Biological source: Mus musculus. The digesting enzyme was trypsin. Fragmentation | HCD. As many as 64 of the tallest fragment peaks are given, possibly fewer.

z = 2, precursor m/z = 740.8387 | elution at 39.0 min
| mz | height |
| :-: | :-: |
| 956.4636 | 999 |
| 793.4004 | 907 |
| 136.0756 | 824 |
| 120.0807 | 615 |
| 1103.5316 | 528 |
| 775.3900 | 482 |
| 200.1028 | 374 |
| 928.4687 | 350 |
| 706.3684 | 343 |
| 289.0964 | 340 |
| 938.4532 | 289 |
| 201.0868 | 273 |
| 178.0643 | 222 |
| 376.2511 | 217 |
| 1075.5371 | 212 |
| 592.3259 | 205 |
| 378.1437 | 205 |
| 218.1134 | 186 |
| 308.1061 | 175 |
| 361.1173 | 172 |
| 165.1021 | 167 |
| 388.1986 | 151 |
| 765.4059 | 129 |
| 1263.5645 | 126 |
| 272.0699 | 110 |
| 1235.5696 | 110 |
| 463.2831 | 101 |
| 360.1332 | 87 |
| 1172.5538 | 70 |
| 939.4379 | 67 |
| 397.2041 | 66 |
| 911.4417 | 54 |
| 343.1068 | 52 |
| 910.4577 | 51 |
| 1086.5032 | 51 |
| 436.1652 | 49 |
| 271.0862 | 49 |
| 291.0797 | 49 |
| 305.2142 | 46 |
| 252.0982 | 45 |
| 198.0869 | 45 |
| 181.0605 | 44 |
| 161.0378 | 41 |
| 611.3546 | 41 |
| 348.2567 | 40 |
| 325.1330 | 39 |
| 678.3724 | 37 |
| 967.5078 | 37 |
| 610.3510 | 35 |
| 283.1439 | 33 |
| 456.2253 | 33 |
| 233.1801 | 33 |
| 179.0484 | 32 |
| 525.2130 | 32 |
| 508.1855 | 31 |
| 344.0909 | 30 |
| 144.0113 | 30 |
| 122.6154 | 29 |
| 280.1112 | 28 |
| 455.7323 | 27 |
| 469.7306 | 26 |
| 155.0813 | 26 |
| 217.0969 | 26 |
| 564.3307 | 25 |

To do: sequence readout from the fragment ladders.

Precursor m/z 740.8387, charge 2+, neutral mass 1479.663 Da.

y ions: C-terminus first, starting mass water plus a proton (19.018):
y2 218.1134: +199.0956 = possibly A + Q
y3 378.1437: +160.0303 = C(+57.02)
y4 525.2130: +147.0693 = F
The last y ion falls 955.46 short of MH+, which corresponds to a gap (residues unknown)

b ions, from the N-terminus, starting at a proton (1.007):
b1 376.2511: +375.2438 = A with the terminal +304.21
b2 463.2831: +87.0320 = S
b3 592.3259: +129.0428 = E
b4 706.3684: +114.0425 = N
b5 793.4004: +87.0320 = S
b6 956.4636: +163.0632 = Y
b7 1103.5316: +147.0680 = F
b8 1263.5645: +160.0329 = C(+57.02)
From the final b ion to the whole peptide (MH+ minus water): 199.10 = possibly A + Q

Combined: (tmtpro)-ASENSYFC(cam)(199.0956 Da). These steps give only the mass of each gap.

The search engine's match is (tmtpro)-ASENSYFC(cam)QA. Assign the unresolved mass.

199.0956: QA, 199.096 by calculation
Whole peptide: calculated 1479.662 Da, measured 1479.663.

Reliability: confident, 99%
Peak identities:
imm F: 120.0807
imm Y: 136.0756
y2-H2O: 200.1028
y2-NH3: 201.0868
y2: 218.1134
internal-FC(cam)-CO: 280.1112
internal-C(cam)Q: 289.0964
cleaved tag: 305.2142
internal-FC(cam): 308.1061
a1: 348.2567
y3-H2O: 360.1332
y3-NH3: 361.1173
b1: 376.2511
y3: 378.1437
internal-FC(cam)Q: 436.1652
b2: 463.2831
y4-NH3: 508.1855
y4: 525.2130
a3: 564.3307
b3: 592.3259
a4: 678.3724
b4: 706.3684
a5: 765.4059
b5-H2O: 775.3900
b5: 793.4004
a6: 928.4687
b6-H2O: 938.4532
b6-NH3: 939.4379
b6: 956.4636
a7: 1075.5371
b7-NH3: 1086.5032
b7: 1103.5316
a8: 1235.5696
b8: 1263.5645